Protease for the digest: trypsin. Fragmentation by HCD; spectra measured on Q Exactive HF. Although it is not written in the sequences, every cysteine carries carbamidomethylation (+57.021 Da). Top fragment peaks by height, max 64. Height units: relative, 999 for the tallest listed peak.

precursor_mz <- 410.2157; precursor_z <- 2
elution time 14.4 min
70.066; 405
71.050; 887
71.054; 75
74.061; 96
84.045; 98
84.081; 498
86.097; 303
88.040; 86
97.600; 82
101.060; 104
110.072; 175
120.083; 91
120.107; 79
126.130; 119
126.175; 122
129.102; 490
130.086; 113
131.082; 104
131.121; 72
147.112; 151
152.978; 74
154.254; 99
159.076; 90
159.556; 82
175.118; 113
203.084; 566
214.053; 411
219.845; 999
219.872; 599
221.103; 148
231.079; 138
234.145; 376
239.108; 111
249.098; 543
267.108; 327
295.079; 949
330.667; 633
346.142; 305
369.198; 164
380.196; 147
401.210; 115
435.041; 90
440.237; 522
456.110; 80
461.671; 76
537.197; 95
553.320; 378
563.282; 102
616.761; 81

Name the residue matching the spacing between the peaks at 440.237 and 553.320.
Gap 113.083: leucine or isoleucine (L/I), residue mass 113.084.

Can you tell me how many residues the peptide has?
Number of residues: 7.

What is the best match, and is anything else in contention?
EHLAHGR
Conf.: 0.95

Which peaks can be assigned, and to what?
249.098 b2-H2O; 440.237 y4; 553.320 y5; 267.108 b2; 86.097 immonium L/I; 110.072 immonium H; 369.198 y3; 380.196 b3; 401.210 precursor-H2O²⁺; 175.118 y1; 84.045 immonium E-H2O

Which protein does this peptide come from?
Coenzyme Q8 (Coq8, Q9VYI6), residues 25 to 31.

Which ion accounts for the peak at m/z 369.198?
The identity of the m/z 369.198 peak is y3: the last 3 residues (HGR), charge 1+.

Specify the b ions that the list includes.
b2 and b3.

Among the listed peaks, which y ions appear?
y1, y3, y4 and y5.